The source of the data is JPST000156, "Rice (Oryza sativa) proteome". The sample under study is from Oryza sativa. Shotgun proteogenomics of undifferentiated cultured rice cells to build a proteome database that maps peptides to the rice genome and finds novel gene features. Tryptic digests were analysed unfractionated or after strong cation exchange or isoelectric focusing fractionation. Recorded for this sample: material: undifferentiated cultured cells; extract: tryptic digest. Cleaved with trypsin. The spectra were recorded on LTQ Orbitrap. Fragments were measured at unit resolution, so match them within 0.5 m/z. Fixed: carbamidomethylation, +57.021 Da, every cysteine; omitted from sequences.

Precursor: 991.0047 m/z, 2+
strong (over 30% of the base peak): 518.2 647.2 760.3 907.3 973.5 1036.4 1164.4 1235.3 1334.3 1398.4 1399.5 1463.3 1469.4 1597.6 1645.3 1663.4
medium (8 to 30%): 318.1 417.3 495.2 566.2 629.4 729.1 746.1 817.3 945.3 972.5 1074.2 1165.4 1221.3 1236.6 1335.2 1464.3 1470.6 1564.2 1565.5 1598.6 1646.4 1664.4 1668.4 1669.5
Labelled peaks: y3 +GNK (318.1); y4 +V (417.3); y5 +T (518.2); y6 +E (647.2); y7 +L (760.3); y8 +F (907.3); y9 +E (1036.4); y10 +Q (1164.4); y11 +A (1235.3); y12 +Y (1398.4); y13 +A (1469.4); y14 +Q (1597.6); y15 +A (1668.4); b7 (746.1); b8 +A (817.3); b9 +Q (945.3); b10 +E (1074.2); b11 +F (1221.3); b12 +L (1334.3); b13 +E (1463.3); b15 +TV (1663.4); b5-NH3 (495.2); b6-NH3 (566.2); b7-NH3 (729.1); y10 M+1 (1165.4); b12 M+1 (1335.2); y12 M+1 (1399.5); b13 M+1 (1464.3); y13 M+1 (1470.6); y14 M+1 (1598.6); b15 M+1 (1664.4); y15 M+1 (1669.5)
Putative peptide: AQLAQAYAQEFLETVGNK 99%
Modifications: none
Chemical formula: C88H137N23O29
Error: -0.2 ppm
Explained intensity: 84%
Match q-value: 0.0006
Order taken from the database: A1-L3, G16-K18